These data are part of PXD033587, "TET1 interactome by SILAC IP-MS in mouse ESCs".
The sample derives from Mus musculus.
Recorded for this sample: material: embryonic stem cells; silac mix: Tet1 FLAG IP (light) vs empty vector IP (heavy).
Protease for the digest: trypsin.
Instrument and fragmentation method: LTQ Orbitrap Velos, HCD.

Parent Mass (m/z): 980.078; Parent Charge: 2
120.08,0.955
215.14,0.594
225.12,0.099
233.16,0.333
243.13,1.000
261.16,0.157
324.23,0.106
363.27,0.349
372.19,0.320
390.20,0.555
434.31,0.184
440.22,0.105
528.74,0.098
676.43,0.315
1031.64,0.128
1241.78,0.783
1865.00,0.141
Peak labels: 243.13 [b2]; 120.08 [immonium F]; 1241.78 [y11]; 215.14 [a2]; 390.20 [b3]; 363.27 [y3]; 233.16 [int(IF-28)]; 372.19 [b3-18]; 676.43 [y6]; 434.31 [y4]; 261.16 [int(IF)]; 1031.64 [y9]; 324.23 [int(PIL)]; 225.12 [b2-18]
Candidates:
1) EIFLSQPILLELEAPLK[Label:13C(6)], high
Chemical formula: C87[13C]6H153N19O26 | Monoisotopic mass: 1958.1435 Da | Intensity explained: 94% | Observed mass: 1958.141 Da | Order taken from the database: E1-I2, L4-Q6, P7-I8, L9-E11, L12-E13, P15-K17